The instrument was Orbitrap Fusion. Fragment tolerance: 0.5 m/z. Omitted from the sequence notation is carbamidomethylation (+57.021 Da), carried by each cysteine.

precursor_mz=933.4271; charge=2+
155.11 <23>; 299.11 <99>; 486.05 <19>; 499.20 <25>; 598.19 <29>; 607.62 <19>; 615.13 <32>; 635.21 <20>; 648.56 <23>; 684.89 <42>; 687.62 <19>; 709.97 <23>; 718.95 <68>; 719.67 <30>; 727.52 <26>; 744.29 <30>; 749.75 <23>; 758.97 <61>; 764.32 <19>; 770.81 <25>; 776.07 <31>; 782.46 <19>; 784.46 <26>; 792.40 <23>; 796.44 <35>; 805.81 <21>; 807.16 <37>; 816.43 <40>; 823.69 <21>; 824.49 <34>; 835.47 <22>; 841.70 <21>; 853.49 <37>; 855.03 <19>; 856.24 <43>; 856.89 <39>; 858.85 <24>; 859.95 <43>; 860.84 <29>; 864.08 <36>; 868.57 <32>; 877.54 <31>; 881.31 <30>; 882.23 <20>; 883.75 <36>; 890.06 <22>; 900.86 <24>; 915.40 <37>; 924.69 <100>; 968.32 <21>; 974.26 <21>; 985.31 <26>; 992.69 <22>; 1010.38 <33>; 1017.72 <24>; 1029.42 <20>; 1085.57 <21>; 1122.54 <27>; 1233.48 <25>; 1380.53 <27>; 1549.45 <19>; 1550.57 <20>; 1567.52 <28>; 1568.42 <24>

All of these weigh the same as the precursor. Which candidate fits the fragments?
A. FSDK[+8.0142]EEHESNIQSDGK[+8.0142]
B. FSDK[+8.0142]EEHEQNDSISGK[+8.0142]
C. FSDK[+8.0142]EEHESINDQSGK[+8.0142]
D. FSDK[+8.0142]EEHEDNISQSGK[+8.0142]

B

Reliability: firm
Ion assignments: y1 155.11 | y3 299.11 | b4 486.05 | y5 499.20 | b5-17 598.19 | b5 615.13 | b6 744.29 | y13-18^2 749.75 | y13^2 758.97 | b13^2 784.46 | y14^2 816.43 | y8 856.24 | y15^2 859.95 | b7 881.31 | b7+i 882.23 | parent-18^2 924.69 | y9-17 968.32 | y9 985.31 | b8 1010.38 | y10 1122.54 | y11-18 1233.48 | y12 1380.53 | b13-17 1550.57 | b13 1567.52 | b13+i 1568.42